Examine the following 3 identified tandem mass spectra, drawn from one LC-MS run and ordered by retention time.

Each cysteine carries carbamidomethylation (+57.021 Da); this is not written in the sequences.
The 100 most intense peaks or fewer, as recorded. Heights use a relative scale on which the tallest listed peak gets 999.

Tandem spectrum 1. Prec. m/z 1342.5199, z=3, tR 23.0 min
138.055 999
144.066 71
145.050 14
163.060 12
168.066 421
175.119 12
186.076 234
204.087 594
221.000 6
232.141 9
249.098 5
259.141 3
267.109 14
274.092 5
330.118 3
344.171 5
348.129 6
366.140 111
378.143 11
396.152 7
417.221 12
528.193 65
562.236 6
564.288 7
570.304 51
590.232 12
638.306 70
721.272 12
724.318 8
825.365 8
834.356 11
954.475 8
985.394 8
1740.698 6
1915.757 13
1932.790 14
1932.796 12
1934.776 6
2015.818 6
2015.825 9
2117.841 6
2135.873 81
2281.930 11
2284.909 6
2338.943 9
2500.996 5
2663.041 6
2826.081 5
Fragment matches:
y1 +R: 175.119
y4 +GQG: 417.221
b2 +HE: 267.109
b5 +EGH: 590.232
b6 +M: 721.272
b7 +L: 834.356
b3-H2O: 378.143
a5: 562.236
HexNAc fragment: 138.055
HexNAc fragment: 144.066
HexNAc-2H2O: 168.066
HexNAc-H2O: 186.076
HexNAc: 204.087
HexHexNAc: 366.140
Hex2HexNAc: 528.193
Y0: 1932.790
Y1: 2135.873
Y1+Fuc: 2281.930
Best hit: HEEGHMLN(+2092.75)CTCFGQGR, probability 90%

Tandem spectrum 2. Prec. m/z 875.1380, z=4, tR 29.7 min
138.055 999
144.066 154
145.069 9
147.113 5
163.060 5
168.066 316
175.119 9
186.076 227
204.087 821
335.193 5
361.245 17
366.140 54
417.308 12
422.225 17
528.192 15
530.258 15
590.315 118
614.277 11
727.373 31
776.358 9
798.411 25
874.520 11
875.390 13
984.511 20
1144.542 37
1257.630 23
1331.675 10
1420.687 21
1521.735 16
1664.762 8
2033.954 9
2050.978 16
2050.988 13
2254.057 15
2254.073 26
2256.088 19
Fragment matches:
y4: 422.225
y6 +PA: 590.315
y7 +H: 727.373
y8 +A: 798.411
y10 +SV: 984.511
y11 +C: 1144.542
y12 +I: 1257.630
y13 +Y: 1420.687
y14 +T: 1521.735
b5: 530.258
b6-NH3: 614.277
HexNAc fragment: 138.055
HexNAc fragment: 144.066
HexNAc-2H2O: 168.066
HexNAc-H2O: 186.076
HexNAc: 204.087
HexHexNAc: 366.140
Hex2HexNAc: 528.192
Y0: 2050.988
Y1: 2254.073
HexNAc fragment iso1: 145.069
Best hit: SSLNQTYICSVAHPASSTK with an N-glycan of about 1445 Da, composition not settled, taking the precursor as the M+2 isotope peak, probability 90%

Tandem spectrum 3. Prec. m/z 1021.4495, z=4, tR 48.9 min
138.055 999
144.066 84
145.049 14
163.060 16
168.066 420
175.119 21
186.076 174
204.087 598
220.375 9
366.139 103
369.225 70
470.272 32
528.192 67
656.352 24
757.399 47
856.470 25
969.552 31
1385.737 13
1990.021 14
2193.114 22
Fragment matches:
y1 +R: 175.119
y3 +PP: 369.225
y4 +T: 470.272
y5 +W: 656.352
y6 +T: 757.399
y7 +V: 856.470
y8 +I: 969.552
y12: 1385.737
HexNAc fragment: 138.055
HexNAc fragment: 144.066
HexNAc-2H2O: 168.066
HexNAc-H2O: 186.076
HexNAc: 204.087
HexHexNAc: 366.139
Hex2HexNAc: 528.192
Y0: 1990.021
Y1: 2193.114
Best hit: FINETESTVIVTWTPPR with an N-glycan of about 2093 Da, composition not settled, probability 90%

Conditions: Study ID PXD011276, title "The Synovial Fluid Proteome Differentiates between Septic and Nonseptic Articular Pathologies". The sample comes from Equus caballus. Sample conditions: material: synovial fluid; health: osteochondrosis; extract: ProteoMiner low-abundance protein enrichment, on-bead tryptic digest. The protease used was trypsin. Instrument | Q Exactive.